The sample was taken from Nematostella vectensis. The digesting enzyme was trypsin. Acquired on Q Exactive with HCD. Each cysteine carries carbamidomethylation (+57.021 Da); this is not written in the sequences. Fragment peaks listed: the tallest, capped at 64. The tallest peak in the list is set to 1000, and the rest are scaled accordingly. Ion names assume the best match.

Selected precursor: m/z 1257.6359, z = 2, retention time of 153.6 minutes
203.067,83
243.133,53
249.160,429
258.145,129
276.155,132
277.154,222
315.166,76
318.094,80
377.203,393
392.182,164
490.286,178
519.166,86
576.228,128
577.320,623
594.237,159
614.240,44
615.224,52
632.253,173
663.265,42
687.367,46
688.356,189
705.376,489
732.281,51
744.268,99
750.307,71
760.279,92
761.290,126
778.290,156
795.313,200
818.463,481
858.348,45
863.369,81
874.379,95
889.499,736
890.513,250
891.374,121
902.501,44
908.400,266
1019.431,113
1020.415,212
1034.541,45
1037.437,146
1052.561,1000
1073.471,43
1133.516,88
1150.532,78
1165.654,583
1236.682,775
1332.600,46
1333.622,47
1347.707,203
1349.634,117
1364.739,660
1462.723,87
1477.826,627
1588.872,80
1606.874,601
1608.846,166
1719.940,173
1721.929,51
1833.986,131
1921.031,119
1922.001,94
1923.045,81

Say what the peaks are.
276.155 -> y2 +EK, 377.203 -> y3 +T, 490.286 -> y4 +L, 577.320 -> y5 +S, 705.376 -> y6 +Q, 818.463 -> y7 +L, 889.499 -> y8 +A, 1052.561 -> y9 +Y, 1165.654 -> y10 +L, 1236.682 -> y11 +A, 1364.739 -> y12 +Q, 1477.826 -> y13 +L, 1606.874 -> y14 +E, 1719.940 -> y15 +L, 1833.986 -> y16 +N, 1921.031 -> y17 +S, 277.154 -> b2 +YI, 392.182 -> b3 +D, 594.237 -> b5 +SD, 795.313 -> b7 +SN, 908.400 -> b8 +L, 1037.437 -> b9 +E, 1150.532 -> b10 +L, 1349.634 -> b12 +QA, 258.145 -> y2-H2O, 687.367 -> y6-H2O, 688.356 -> y6-NH3, 1034.541 -> y9-H2O, 1347.707 -> y12-NH3, 1588.872 -> y14-H2O, 576.228 -> b5-H2O, 663.265 -> b6-H2O, 778.290 -> b7-NH3, 891.374 -> b8-NH3, 1019.431 -> b9-H2O, 1020.415 -> b9-NH3, 1332.600 -> b12-NH3, 249.160 -> a2, 203.067 -> int DS, 243.133 -> int LE, 315.166 -> int SNL, 318.094 -> int DSD

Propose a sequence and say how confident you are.
YIDSDSNLELQALYALQSLTEK, 0.99

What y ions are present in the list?
y2, y3, y4, y5, y6, y7, y8, y9, y10, y11, y12, y13, y14, y15, y16 and y17.

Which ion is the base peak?
It is y9 at m/z 1052.561: the last 9 residues (YALQSLTEK), charge 1+.

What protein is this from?
Eukaryotic translation initiation factor 4 gamma 2 (NEMVEDRAFT_v1g130495, A7ST03), residues 733 to 754.